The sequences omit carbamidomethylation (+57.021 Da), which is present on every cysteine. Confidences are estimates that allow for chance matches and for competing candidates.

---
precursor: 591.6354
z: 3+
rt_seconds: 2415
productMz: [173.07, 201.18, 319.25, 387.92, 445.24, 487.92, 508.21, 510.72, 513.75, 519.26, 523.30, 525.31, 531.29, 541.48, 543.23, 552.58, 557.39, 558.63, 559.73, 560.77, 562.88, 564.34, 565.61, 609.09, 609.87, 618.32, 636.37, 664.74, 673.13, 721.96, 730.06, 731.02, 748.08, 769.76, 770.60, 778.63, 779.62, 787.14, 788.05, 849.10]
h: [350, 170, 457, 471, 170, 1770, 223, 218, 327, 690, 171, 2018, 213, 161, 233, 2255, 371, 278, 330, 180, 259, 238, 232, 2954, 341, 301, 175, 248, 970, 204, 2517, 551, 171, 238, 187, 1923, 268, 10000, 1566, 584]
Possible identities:
1. SLNNQIESIRSPDGSR, very high, 99%
Molecular formula: C71H121N25O28
Calculated mass: 1771.8813 Da
Precursor mass error: +1.7 ppm
Bond coverage: 10 of 15
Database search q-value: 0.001
Organism: Mus musculus
Neutral mass: 1771.884 Da
Assigned peaks:
mz,ion
201.18,b2
319.25,y3
387.92,y7++
487.92,y9++
525.31,y14+++
531.29,y5
552.58,y10++
557.39,b5
609.09,y11++
618.32,y6
673.13,y12++
730.06,y13++
787.14,y14++

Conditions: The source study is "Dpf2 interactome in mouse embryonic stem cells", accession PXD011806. The biological material was derived from Mus musculus. Sample details: strain: E14; material: embryonic stem cells; extract: formaldehyde cross-linked FLAG affinity purification eluate, all gel bands. The proteins underwent trypsin digestion. Recorded with CID fragmentation (instrument: LTQ Orbitrap Velos). Fragments were measured at unit resolution, so match them within 0.5 m/z.